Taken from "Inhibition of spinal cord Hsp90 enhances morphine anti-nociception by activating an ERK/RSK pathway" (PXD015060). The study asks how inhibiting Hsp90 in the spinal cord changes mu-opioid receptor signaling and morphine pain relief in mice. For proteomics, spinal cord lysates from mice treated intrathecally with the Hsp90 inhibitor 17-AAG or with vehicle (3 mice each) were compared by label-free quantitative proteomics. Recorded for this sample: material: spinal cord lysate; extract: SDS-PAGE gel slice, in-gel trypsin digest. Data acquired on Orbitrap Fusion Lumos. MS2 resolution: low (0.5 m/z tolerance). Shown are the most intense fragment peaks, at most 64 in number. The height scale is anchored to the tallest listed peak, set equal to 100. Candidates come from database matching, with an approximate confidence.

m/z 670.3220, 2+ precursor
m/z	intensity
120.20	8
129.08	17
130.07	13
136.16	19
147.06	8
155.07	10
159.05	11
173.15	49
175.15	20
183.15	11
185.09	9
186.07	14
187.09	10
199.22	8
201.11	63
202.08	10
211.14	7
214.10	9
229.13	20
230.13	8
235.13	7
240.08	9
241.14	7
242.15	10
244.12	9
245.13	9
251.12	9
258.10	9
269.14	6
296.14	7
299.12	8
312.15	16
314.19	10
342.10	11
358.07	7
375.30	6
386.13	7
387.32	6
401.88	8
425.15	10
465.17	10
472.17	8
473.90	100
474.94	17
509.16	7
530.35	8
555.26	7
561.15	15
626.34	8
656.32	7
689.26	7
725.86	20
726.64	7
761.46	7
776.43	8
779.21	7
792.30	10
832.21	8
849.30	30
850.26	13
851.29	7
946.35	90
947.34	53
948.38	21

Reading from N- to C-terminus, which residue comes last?
Arginine, symbol R.

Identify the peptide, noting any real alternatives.
S[Phospho]LLPGCQSVISR
Conf.: 99%

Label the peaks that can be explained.
175.15 y1, 183.15 b2-H3PO4, 244.12 y2-H2O, 296.14 b3-H3PO4, 358.07 y3-NH3, 375.30 y3, 425.15 y8^2, 473.90 y9^2 or y4, 561.15 y5, 689.26 y6, 779.21 b7, 792.30 y7, 832.21 y8-NH3, 849.30 y8, 850.26 y8 isotope, 946.35 y9, 947.34 y9 isotope

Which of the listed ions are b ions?
b7.

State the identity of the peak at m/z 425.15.
The ion y8^2 gives the peak at m/z 425.15; it corresponds to the last 8 residues (GCQSVISR), charge 2+.

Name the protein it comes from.
Persulfide dioxygenase ETHE1, mitochondrial (Ethe1, Q9DCM0), residues 93 to 104.